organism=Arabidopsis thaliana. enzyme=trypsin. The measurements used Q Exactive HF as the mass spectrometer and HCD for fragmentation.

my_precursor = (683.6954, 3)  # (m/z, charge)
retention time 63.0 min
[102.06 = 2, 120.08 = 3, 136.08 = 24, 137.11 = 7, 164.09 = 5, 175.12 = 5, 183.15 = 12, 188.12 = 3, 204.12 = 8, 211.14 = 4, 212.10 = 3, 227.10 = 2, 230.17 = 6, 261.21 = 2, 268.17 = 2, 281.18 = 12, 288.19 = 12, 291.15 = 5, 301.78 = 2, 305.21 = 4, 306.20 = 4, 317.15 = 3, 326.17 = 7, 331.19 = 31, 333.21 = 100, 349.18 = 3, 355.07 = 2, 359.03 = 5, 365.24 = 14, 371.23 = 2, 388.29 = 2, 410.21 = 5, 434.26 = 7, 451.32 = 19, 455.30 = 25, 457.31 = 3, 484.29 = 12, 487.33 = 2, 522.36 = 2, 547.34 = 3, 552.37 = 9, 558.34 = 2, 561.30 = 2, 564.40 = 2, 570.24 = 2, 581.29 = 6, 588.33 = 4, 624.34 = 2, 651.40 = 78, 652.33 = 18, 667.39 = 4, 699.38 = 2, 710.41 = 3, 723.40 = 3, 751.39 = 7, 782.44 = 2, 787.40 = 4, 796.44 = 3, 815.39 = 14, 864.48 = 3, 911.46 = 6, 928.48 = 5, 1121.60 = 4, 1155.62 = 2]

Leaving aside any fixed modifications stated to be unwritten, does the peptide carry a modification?
Yes, the following: a TMTpro tag on the N-terminus, oxidation on M2 and a TMTpro tag on K12.

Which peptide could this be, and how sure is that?
  [TMTpro]-EM[Oxidation]AYIPLDEDTK[TMTpro] - very strong

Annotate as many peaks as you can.
102.06 imm(E), 136.08 imm(Y), 305.21 tag ion, 326.17 internal PLD, 434.26 b1, 451.32 y1, 552.37 y2, 561.30 y7^2, 570.24 internal PLDED, 581.29 b2, 588.33 b3-CH4SO, 624.34 a3, 652.33 b3, 667.39 y3, 699.38 y9^2, 751.39 b4-CH4SO, 787.40 a4, 796.44 y4, 815.39 b4, 864.48 b5-CH4SO, 911.46 y5, 928.48 b5, 1121.60 y7

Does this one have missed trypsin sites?
Count: 0.

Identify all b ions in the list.
b1, b2, b3, b4 and b5.

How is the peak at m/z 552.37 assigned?
Ion y2 is the peak at m/z 552.37: the last 2 residues (TK), charge 1+.